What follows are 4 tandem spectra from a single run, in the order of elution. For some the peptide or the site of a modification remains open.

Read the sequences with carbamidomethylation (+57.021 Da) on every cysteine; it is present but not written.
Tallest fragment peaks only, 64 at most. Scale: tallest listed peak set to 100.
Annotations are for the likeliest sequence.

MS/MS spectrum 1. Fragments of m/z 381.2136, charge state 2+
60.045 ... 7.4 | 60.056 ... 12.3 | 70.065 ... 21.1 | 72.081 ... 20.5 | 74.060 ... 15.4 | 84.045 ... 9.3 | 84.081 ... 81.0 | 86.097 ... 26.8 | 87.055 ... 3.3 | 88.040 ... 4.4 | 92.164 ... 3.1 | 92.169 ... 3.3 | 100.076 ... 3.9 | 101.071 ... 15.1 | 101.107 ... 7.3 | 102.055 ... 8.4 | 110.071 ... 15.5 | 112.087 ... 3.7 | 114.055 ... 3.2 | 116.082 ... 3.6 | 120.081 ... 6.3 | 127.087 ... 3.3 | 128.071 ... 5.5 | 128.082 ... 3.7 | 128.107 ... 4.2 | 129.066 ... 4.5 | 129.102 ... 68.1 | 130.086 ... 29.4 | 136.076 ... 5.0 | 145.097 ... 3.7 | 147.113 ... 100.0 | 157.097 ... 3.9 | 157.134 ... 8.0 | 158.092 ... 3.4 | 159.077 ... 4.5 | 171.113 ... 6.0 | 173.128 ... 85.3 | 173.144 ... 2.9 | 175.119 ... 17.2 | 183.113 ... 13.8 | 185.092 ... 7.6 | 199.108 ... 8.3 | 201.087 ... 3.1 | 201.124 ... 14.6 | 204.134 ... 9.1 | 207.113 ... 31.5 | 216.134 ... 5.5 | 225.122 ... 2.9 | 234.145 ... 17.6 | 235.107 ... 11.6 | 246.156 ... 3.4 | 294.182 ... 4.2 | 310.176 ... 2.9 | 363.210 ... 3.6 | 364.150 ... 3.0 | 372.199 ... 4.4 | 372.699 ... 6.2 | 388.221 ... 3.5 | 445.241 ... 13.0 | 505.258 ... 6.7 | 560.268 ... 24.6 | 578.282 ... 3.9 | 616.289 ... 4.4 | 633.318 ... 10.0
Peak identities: nothing assigned
Candidate peptides: not identified

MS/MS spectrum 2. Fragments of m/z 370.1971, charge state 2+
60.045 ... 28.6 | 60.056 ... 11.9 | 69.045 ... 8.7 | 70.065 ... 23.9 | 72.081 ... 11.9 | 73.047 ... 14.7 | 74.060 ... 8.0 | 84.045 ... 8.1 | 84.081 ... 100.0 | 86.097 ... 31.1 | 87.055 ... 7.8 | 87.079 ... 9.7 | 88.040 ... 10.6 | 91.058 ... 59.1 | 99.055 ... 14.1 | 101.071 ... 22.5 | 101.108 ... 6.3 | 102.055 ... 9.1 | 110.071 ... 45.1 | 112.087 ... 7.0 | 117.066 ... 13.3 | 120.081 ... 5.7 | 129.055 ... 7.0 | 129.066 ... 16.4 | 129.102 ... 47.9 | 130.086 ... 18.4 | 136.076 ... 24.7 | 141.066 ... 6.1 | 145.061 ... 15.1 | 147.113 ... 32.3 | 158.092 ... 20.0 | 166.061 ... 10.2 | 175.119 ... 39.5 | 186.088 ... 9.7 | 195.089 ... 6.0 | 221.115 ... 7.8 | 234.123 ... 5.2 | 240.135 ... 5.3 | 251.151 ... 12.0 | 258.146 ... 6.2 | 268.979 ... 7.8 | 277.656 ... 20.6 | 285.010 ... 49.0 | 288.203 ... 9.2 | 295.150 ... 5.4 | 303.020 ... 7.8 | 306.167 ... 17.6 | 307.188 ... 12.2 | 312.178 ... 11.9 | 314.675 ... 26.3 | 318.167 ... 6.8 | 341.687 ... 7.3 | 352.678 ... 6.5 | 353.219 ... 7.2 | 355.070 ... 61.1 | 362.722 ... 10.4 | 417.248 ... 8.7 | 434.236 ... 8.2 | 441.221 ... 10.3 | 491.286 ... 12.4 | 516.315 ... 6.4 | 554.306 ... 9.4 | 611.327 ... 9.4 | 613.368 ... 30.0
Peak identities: 175.12 = y1; 288.20 = y2; 417.25 = y3; 554.31 = y4; 277.66 = y4++; 611.33 = y5; 306.17 = y5++; 341.69 = y6++; 129.07 = b2; 186.09 = b3; 101.07 = a2; 158.09 = a3; 84.05 = immonium E-H2O; 86.10 = immonium L/I; 102.06 = immonium E; 110.07 = immonium H; 112.09 = immonium R-NH3
Candidate peptides:
1. GAGHEIR [near certain, 99%]
Modified residues: none | Source protein: CYFIP-related Rac1 interactor B (Cyrib, Q921M7) | Location: 58-64

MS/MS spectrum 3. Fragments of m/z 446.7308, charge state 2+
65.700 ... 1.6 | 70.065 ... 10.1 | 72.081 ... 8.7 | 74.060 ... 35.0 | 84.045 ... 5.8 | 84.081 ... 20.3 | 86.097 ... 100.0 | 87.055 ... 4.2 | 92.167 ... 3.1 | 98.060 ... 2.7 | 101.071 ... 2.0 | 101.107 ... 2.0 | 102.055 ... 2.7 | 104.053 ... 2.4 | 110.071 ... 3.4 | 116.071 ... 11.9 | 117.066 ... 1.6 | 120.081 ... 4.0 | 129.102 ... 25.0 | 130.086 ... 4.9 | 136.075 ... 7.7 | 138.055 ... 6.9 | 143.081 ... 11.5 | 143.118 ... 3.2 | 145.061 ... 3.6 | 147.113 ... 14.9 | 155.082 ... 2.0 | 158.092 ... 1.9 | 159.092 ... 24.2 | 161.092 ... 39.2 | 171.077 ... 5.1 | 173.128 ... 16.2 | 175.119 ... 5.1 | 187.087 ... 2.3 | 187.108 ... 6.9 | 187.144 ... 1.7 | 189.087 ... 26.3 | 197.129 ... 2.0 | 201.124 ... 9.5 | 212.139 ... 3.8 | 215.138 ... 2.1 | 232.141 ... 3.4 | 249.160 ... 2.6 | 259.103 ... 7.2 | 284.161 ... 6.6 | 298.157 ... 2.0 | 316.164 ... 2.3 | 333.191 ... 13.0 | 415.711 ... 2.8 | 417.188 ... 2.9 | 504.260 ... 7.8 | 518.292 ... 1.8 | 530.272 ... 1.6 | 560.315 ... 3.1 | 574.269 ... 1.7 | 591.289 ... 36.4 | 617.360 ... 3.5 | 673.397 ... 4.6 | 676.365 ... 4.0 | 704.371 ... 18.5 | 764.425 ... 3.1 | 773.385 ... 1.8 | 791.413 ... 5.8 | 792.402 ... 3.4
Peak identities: 147.11 = y1; 333.19 = y2; 504.26 = y4; 591.29 = y5; 704.37 = y6; 791.41 = y7; 189.09 = b2; 129.10 = y1-H2O; 130.09 = y1-NH3; 316.16 = y2-NH3; 574.27 = y5-NH3; 773.39 = y7-H2O; 171.08 = b2-H2O; 284.16 = b3-H2O; 74.06 = a1; 161.09 = a2; 117.07 = internal SG-CO; 145.06 = internal SG; 173.13 = internal SI-CO; 201.12 = internal SI; 259.10 = internal SGN; 84.08 = immonium K-NH3; 86.10 = immonium L/I; 87.06 = immonium N; 101.11 = immonium K; 159.09 = immonium W
Candidate peptides:
1. TSISGNWK [near certain, 99%]
Modified residues: none

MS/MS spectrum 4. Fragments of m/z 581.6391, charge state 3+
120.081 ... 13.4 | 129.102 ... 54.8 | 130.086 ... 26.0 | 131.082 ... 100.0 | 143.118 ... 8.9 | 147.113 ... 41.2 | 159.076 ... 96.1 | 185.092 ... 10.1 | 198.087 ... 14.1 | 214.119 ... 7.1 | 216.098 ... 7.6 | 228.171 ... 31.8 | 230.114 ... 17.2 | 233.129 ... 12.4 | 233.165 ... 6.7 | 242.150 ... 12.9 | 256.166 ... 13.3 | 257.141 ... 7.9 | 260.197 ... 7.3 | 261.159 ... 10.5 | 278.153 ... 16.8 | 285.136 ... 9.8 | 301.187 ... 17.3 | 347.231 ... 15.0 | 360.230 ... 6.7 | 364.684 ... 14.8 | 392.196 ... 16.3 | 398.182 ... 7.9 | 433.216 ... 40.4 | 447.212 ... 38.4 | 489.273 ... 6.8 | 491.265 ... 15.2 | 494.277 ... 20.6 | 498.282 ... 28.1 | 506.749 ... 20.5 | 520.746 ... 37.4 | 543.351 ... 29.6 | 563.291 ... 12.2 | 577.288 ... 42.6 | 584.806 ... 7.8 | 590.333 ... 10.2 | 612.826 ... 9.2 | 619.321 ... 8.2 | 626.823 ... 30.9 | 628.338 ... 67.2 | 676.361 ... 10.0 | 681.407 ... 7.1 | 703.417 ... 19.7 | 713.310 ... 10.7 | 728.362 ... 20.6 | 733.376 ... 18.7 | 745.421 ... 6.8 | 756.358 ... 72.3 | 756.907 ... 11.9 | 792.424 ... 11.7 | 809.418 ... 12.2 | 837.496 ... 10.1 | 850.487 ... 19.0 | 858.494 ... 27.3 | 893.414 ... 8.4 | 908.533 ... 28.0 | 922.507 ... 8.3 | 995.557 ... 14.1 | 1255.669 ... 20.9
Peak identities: 147.11 = y1; 278.15 = y2; 392.20 = y3; 491.27 = y4; 590.33 = y5; 703.42 = y6; 850.49 = y7; 494.28 = y8++; 433.22 = b3; 756.36 = b5; 893.41 = b6; 447.21 = b6++; 520.75 = b7++; 577.29 = b8++; 626.82 = b9++; 676.36 = b10++; 733.38 = b11++; 129.10 = y1-H2O; 130.09 = y1-NH3; 728.36 = a5; 360.23 = internal FLV; 120.08 = immonium F
Candidate peptides:
1. FREWHHFLVVNMK [near certain, 99%]
Modified residues: none | Source protein: Phosphatidylethanolamine-binding protein 1 (Pebp1, P70296) | Location: 81-93

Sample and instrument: The sample was prepared from Mus musculus. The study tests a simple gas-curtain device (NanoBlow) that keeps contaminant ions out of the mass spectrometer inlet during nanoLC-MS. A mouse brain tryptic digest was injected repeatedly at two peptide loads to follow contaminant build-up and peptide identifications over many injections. Digestion of the proteins employed trypsin. Precursors were fragmented using HCD; instrument: Q Exactive.